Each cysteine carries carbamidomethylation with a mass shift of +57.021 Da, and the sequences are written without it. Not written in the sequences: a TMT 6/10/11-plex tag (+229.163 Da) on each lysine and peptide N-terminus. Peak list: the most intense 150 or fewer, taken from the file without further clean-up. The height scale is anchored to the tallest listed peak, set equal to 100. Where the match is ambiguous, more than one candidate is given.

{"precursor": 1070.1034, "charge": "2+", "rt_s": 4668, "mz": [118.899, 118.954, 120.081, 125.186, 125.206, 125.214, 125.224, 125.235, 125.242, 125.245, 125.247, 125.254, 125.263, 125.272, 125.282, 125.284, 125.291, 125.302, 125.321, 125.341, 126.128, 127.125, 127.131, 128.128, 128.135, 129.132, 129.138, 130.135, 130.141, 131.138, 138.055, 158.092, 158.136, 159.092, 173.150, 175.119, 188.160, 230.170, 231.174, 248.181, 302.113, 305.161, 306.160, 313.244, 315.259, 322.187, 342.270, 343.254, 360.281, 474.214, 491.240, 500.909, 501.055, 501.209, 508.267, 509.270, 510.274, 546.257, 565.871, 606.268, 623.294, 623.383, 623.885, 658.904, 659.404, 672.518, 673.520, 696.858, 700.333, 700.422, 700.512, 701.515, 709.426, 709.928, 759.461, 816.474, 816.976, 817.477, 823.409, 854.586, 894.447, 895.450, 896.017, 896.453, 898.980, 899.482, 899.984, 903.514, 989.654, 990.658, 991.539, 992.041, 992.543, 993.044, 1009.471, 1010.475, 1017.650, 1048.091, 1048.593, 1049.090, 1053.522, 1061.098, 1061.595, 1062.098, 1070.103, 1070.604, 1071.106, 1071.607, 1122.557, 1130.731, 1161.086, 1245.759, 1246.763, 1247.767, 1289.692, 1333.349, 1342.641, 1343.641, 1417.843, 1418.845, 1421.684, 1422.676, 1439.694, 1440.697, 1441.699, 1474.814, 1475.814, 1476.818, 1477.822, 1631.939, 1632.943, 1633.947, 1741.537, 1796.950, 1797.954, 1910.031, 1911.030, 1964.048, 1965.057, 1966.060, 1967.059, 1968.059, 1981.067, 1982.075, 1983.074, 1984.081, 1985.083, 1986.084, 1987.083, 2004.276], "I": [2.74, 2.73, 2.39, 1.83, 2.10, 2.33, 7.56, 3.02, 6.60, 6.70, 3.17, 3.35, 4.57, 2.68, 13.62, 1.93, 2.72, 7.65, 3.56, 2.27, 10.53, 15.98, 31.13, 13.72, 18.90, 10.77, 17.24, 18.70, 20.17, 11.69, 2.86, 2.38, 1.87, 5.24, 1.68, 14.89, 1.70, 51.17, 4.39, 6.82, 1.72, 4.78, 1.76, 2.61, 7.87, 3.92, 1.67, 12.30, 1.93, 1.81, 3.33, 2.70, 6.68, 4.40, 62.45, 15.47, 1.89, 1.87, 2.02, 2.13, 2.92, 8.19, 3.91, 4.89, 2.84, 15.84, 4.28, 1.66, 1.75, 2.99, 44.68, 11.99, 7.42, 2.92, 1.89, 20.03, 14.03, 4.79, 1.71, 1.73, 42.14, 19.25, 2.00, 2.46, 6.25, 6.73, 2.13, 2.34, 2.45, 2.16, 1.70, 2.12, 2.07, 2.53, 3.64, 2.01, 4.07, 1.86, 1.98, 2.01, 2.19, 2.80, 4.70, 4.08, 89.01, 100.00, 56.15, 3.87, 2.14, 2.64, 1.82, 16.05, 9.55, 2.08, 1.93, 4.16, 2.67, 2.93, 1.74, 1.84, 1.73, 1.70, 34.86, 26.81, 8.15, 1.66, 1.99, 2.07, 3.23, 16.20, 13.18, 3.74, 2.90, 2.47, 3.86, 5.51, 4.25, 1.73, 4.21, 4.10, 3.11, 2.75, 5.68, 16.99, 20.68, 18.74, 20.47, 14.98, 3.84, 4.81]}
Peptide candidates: {"LKPGYLDATVDWFR": "99%"}
Elemental formula: C96[13C]8H157N21[15N]2O25 | Theoretical neutral mass: 2138.1930 Da | Explained intensity: 77% | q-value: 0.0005 | From protein: inorganic diphosphatase (A0A8C4ZGG8) | Protein positions: 179-192 | Observed mass: 2138.192 Da
What each peak is: imm F at 120.081, tag reporter at 126.128, tag reporter at 127.125, tag reporter at 127.131, tag reporter at 128.128, tag reporter at 128.135, tag reporter at 129.132, tag reporter at 129.138, tag reporter at 130.135, tag reporter at 130.141, tag reporter at 131.138, y1-NH3 at 158.092, imm W at 159.092, y1 at 175.119, tag ion at 230.170, tag ion 13C at 231.174, internal-DW at 302.113, y2-NH3 at 305.161, a1 at 315.259, y2 at 322.187, b1 at 343.254, y3-NH3 at 491.240, y3 at 508.267, y3 13C at 509.270, y3 13C2 at 510.274, internal-PGYLD at 546.257, y4-NH3 at 606.268, y4 at 623.294, b7(2+) at 623.383, b7(2+) 13C at 623.885, b8(2+) at 658.904, b8(2+) 13C at 659.404, a2 at 672.518, a2 13C at 673.520, b9-H2O(2+) at 700.422, b2 at 700.512, b2 13C at 701.515, b9(2+) at 709.426, b9(2+) 13C at 709.928, b11(2+) at 816.474, b11(2+) 13C at 816.976, b11(2+) 13C2 at 817.477, y6 at 823.409, b4 at 854.586, y7 at 894.447, y7 13C at 895.450, y7 13C2 at 896.453, y13(2+) at 898.980, y13(2+) 13C at 899.482, y13(2+) 13C2 at 899.984, a5 at 989.654, a5 13C at 990.658, y8 at 1009.471, y8 13C at 1010.475, b5 at 1017.650, prec-H2O(2+) at 1061.098, prec-NH3(2+) at 1061.595, prec-NH3(2+) 13C at 1062.098, prec(2+) at 1070.103, prec(2+) 13C at 1070.604, prec(2+) 13C2 at 1071.106, prec(2+) 13C3 at 1071.607, y9 at 1122.557, b6 at 1130.731, b7 at 1245.759, b7 13C at 1246.763, b7 13C2 at 1247.767, y11 at 1342.641, y11 13C at 1343.641, b9 at 1417.843, b9 13C at 1418.845, y12-H2O at 1421.684, y12-H2O 13C at 1422.676, y12 at 1439.694, y12 13C at 1440.697, y12 13C2 at 1441.699, b11 at 1631.939, b11 13C at 1632.943, b11 13C2 at 1633.947, y13 at 1796.950, y13 13C at 1797.954

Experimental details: The biological source of the sample is Gadus morhua. Conditions of this sample: material: liver. Proteins were subjected to digestion with trypsin. Acquisition: HCD on Q Exactive.